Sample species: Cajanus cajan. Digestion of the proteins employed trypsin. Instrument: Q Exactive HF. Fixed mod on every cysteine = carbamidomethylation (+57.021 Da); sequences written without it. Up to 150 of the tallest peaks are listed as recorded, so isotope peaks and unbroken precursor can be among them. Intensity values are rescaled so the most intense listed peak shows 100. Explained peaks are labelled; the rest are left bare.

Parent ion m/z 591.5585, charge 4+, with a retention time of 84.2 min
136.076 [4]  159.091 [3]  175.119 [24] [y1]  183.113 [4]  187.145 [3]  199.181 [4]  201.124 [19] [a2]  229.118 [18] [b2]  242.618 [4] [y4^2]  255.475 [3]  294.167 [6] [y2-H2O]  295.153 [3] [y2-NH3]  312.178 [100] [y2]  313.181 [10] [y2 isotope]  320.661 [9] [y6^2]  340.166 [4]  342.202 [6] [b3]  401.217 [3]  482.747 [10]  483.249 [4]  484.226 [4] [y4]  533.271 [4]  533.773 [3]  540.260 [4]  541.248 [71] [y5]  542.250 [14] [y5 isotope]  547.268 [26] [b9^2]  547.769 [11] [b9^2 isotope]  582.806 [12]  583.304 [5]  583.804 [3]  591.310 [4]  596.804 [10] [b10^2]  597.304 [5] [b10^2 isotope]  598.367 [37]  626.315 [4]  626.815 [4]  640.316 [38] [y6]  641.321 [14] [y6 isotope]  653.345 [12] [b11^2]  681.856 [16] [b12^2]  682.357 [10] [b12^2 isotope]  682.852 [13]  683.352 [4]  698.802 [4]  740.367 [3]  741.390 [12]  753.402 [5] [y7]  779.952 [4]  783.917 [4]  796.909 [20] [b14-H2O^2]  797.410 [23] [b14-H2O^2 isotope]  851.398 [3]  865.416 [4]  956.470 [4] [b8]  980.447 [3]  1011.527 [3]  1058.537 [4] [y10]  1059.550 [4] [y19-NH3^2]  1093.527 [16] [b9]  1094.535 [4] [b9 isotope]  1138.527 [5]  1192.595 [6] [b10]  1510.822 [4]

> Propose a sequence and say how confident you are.
LDLLDDDRHVIGFTIVGGDHR [0.98]

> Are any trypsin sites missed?
1 in total, after R8.

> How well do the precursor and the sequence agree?
The mass error is +0.8 ppm, as the calculated m/z is 591.5580.

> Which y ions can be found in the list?
y1, y2, y4, y5, y6, y7 and y10.

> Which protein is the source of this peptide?
Abscisic acid receptor PYR1 (KK1_015457, A0A151SYY8), residues 87 to 107.